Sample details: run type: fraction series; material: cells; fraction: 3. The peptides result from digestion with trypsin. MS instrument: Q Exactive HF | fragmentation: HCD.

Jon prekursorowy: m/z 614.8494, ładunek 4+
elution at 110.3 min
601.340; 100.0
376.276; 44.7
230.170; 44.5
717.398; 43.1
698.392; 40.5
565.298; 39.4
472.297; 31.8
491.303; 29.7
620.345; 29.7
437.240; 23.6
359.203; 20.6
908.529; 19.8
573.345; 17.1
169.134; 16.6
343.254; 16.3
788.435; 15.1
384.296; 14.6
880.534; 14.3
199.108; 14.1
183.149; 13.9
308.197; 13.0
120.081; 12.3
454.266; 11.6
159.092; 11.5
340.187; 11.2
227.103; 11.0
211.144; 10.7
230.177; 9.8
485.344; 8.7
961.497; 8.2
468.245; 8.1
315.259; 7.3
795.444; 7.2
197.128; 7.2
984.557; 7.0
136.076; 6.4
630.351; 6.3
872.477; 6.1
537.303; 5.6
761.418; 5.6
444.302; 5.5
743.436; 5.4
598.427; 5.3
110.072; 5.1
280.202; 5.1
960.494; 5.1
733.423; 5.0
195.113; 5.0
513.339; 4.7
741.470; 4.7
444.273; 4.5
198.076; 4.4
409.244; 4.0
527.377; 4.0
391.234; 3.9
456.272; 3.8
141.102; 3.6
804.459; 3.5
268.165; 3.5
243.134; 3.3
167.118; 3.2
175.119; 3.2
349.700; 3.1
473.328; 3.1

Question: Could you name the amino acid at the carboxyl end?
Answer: K, lysine.

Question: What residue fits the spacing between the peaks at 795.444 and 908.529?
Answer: Delta = 113.085; match: leucine or isoleucine (L/I) (residue mass 113.084).

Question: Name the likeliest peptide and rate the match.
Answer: (+229.16)-IEEPPIPPLEQPVAPEDK(+229.16)
Confidence: 99%
Also possible: none found

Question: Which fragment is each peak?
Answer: 376.276 -> y1, 491.303 -> y2, 620.345 -> y3, 717.398 -> y4, 359.203 -> y4^2+, 788.435 -> y5, 984.557 -> y7, 343.254 -> b1, 472.297 -> b2, 601.340 -> b3, 698.392 -> b4, 795.444 -> b5, 908.529 -> b6, 315.259 -> a1, 444.302 -> a2, 573.345 -> a3, 880.534 -> a6, 167.118 -> PP-CO internal, 169.134 -> PV-CO internal, 183.149 -> PI-CO internal, 195.113 -> PP internal, 197.128 -> PV internal, 199.108 -> EP-CO internal, 211.144 -> PI internal, 227.103 -> EP internal, 243.134 -> LE internal, 268.165 -> PVA internal, 308.197 -> PPI internal, 340.187 -> PLE internal, 437.240 -> EPPI internal, 468.245 -> PLEQ internal, 565.298 -> PPLEQ internal, 230.170 -> cleaved tag